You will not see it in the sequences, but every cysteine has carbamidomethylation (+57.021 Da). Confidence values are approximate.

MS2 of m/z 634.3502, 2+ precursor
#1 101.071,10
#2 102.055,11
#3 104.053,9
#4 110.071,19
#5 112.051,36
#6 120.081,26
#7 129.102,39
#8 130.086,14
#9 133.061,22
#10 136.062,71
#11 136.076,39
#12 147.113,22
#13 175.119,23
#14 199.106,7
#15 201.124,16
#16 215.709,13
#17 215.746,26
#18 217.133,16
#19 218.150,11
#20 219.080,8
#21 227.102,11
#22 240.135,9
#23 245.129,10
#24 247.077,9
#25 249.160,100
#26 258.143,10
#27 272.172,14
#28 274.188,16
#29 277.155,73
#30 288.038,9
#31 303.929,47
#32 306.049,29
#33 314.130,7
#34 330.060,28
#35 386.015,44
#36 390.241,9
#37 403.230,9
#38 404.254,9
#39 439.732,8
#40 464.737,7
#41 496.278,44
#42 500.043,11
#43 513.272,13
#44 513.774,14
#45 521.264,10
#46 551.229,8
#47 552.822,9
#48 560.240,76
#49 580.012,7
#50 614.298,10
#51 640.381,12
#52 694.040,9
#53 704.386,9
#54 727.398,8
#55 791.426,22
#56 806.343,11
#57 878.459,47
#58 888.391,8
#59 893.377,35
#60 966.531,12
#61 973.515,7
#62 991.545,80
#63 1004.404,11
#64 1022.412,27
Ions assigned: y1 (147.113) | y2 (218.150) | y4 (404.254) | y7 (704.386) | y8 (791.426) | y9 (878.459) | y9 2+ (439.732) | y10 (991.545) | y10 2+ (496.278) | y11 2+ (552.822) | b2 (277.155) | b3 (390.241) | y1-H2O (129.102) | y1-NH3 (130.086) | y2-NH3 (201.124) | a2 (249.160) | int(SVA-H2O) (240.135) | int(SVA) (258.143) | immonium Y (136.076)
Interpretation: YILSSGKDSVAK
Confidence: 99%
Chemical formula: C56H94N14O19
Calculated mass: 1266.6820 Da
Precursor mass error: +3.1 ppm
Bond coverage: 8 of 11
From protein: Cleavage stimulation factor subunit 1 (Cstf1, Q99LC2)
Organism: Mus musculus
Measured neutral mass: 1266.686 Da

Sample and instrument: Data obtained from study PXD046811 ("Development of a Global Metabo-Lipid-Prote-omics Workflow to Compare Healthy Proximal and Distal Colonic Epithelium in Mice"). The sample was prepared from Mus musculus. Recorded for this sample: genotype: wild type; health: healthy. Protease used: trypsin. MS/MS on Q Exactive HF-X, fragmentation by HCD.